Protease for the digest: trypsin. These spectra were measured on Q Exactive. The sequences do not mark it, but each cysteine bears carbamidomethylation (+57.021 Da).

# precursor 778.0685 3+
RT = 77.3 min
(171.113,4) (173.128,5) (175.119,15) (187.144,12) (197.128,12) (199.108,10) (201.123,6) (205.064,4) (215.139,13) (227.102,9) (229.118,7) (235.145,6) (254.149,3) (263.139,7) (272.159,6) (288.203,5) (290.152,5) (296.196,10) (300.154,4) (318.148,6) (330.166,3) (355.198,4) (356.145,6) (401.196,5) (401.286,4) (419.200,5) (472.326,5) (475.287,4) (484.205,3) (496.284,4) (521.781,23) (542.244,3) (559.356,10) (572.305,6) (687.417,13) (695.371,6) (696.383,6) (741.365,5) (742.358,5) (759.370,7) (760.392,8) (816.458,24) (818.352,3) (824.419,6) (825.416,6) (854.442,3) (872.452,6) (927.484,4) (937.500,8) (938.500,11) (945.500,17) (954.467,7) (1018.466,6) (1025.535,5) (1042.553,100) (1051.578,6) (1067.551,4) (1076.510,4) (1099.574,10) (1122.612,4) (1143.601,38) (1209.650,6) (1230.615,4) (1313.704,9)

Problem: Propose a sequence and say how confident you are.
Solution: LTVEAMNIM(ox)GITPEEQSALLR (confidence 99%)

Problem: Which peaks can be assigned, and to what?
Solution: y1 at 175.119, y2 at 288.203, y3 at 401.286, y4 at 472.326, y5 at 559.356, y6 at 687.417, y7 at 816.458, y8 at 945.500, y9 at 1042.553, y9^2+ at 521.781, y10 at 1143.601, y10^2+ at 572.305, y12 at 1313.704, b2 at 215.139, b7 at 759.370, b8 at 872.452, b10 at 1076.510, y8-18 at 927.484, y9-17 at 1025.535, b2-18 at 197.128, b3-18 at 296.196, b7-18 at 741.365, b8-18 at 854.442, a2 at 187.144, internal GI at 171.113, internal TV-28 at 173.128, internal TP at 199.108, internal TV at 201.123, internal M(ox)G at 205.064, internal PE at 227.102, internal VE at 229.118, internal GIT-18 at 254.149, internal GIT at 272.159, internal VEA at 300.154, internal IM(ox)G at 318.148, internal TVE at 330.166, internal PEE at 356.145, internal PEEQ at 484.205

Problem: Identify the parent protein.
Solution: Myosin motor domain-containing protein (DPMN_026642, A0A9D4RDQ0), residues 229 to 249.

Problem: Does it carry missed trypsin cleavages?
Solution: No missed sites.

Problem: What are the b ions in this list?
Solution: b2, b7, b8 and b10.